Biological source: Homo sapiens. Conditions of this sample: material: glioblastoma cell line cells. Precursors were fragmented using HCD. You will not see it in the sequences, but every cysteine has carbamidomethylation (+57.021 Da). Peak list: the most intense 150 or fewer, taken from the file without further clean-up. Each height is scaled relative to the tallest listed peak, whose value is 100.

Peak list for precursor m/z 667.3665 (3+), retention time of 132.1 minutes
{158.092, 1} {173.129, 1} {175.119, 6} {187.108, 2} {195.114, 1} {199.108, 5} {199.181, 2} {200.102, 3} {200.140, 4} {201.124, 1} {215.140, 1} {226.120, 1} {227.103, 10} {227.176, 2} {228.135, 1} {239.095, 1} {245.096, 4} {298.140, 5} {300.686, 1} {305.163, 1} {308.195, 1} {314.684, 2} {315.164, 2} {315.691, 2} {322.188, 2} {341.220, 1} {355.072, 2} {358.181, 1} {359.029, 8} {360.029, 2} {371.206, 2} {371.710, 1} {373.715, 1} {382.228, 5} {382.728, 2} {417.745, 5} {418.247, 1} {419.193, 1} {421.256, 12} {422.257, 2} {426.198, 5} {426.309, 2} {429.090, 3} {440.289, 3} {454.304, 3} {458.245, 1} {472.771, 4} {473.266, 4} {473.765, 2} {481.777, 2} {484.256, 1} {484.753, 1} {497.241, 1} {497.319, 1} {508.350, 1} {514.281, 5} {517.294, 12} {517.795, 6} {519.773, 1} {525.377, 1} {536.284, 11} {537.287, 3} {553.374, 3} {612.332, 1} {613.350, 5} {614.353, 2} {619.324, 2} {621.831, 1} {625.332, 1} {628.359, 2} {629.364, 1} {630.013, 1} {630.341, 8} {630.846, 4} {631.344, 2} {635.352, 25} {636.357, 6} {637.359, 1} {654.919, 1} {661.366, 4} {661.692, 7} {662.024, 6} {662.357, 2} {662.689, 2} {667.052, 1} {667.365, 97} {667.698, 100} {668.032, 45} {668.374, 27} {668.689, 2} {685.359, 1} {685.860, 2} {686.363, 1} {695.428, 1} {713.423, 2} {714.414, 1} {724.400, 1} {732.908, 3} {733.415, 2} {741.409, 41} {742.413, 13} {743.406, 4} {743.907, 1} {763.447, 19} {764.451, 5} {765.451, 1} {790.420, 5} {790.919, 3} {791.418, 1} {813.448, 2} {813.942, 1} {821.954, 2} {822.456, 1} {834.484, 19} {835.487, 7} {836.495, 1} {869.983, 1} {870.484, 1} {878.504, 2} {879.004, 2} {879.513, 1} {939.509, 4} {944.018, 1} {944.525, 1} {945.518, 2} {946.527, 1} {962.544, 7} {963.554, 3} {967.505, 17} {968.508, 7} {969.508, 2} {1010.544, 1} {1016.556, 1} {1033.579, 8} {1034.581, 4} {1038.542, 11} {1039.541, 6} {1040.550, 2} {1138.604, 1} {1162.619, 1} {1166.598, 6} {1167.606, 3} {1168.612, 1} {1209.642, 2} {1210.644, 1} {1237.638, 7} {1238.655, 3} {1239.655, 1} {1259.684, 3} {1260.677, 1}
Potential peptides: {"(ac)-AMLRVQPEAQAKVDVFR": "99%"}
Molecular formula: C88H146N26O25S
Share of listed intensity explained: 87%
Source protein: Proteasome activator complex subunit 1 (PSME1, Q06323)
Residues: 2-18
Protein's organism: Homo sapiens
Fragment ions: 158.092 is y1-NH3; 175.119 is y1; 199.108 is internal PE-CO; 200.102 is internal AQ; 200.140 is internal AK; 226.120 is internal QP; 227.103 is internal PE; 228.135 is internal VQ; 245.096 is b2; 298.140 is internal PEA; 305.163 is y2-NH3; 322.188 is y2; 358.181 is b3; 371.206 is b6++; 371.710 is b6++ isotope; 373.715 is y6-NH3++; 382.228 is y6++; 382.728 is y6++ isotope; 417.745 is y7++; 418.247 is y7++ isotope; 421.256 is y3; 422.257 is y3 isotope; 426.198 is internal QPEA; 472.771 is y8-H2O++; 473.266 is y8-NH3++; 473.765 is y8-NH3++ isotope; 481.777 is y8++; 484.256 is b8++; 484.753 is b8++ isotope; 497.319 is internal LRVQ; 514.281 is b4; 517.294 is y9++; 517.795 is y9++ isotope; 519.773 is b9++; 536.284 is y4; 537.287 is y4 isotope; 613.350 is b5; 614.353 is b5 isotope; 619.324 is b11++; 621.831 is y11-NH3++; 625.332 is internal PEAQAK; 630.341 is y11++; 630.846 is y11++ isotope; 631.344 is y11++ 2nd isotope; 635.352 is y5; 636.357 is y5 isotope; 637.359 is y5 2nd isotope; 661.366 is parent-H2O+++; 661.692 is parent-NH3+++; 662.024 is parent-NH3+++ isotope; 662.357 is parent-NH3+++ 2nd isotope; 662.689 is parent-NH3+++ 3rd isotope; 667.365 is parent+++; 667.698 is parent+++ isotope; 668.032 is parent+++ 2nd isotope; 685.860 is y12-NH3++; 686.363 is y12-NH3++ isotope; 732.908 is b13++; 733.415 is b13++ isotope; 741.409 is b6; 742.413 is b6 isotope; 763.447 is y6; 764.451 is y6 isotope; 765.451 is y6 2nd isotope; 790.420 is b14++; 790.919 is b14++ isotope; 791.418 is b14++ 2nd isotope; 813.448 is y14-NH3++; 821.954 is y14++; 822.456 is y14++ isotope; 834.484 is y7; 835.487 is y7 isotope; 836.495 is y7 2nd isotope; 869.983 is y15-NH3++; 870.484 is y15-NH3++ isotope; 878.504 is y15++; 879.004 is y15++ isotope; 879.513 is y15++ 2nd isotope; 939.509 is a8; 944.018 is y16++; 944.525 is y16++ isotope; 945.518 is y8-NH3; 946.527 is y8-NH3 isotope; 962.544 is y8; 963.554 is y8 isotope; 967.505 is b8; 968.508 is b8 isotope; 969.508 is b8 2nd isotope; 1010.544 is a9; 1016.556 is y9-NH3; 1033.579 is y9; 1034.581 is y9 isotope; 1038.542 is b9; 1039.541 is b9 isotope; 1040.550 is b9 2nd isotope; 1138.604 is a10; 1162.619 is y10; 1166.598 is b10; 1167.606 is b10 isotope; 1168.612 is b10 2nd isotope; 1209.642 is a11; 1210.644 is a11 isotope; 1237.638 is b11; 1259.684 is y11; 1260.677 is y11 isotope